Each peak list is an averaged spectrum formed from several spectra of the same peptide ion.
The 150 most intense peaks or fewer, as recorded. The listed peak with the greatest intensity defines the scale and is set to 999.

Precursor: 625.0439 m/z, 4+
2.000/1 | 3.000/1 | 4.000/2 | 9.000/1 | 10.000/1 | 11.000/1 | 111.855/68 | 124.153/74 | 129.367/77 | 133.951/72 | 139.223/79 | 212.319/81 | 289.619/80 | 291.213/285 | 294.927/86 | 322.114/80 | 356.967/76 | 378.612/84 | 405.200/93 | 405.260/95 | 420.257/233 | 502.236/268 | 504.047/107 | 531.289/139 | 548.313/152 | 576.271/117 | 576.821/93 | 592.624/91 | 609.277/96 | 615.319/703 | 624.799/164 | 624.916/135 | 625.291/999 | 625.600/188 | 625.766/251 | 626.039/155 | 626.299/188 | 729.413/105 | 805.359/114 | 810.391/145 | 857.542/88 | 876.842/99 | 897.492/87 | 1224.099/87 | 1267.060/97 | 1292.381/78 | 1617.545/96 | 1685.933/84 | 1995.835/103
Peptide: [iTRAQ4plex]-NENLLNENNM[Oxidation]DNINM[Oxidation]QEK[iTRAQ4plex] - 90%
Formula: C94[13C]6H165N29[15N]2O39S2
Monoisotopic mass: 2496.1464 Da
Share of listed intensity explained: 30%
Cleavages seen: 7 of 17
Fragment assignments:
291.213 y1
420.257 y2
548.313 y3
405.200 y5^2+
576.271 y8^2+
502.236 b3
615.319 b4
531.289 y3-NH3

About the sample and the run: Organism(s): Plasmodium falciparum. Fragmentation by HCD.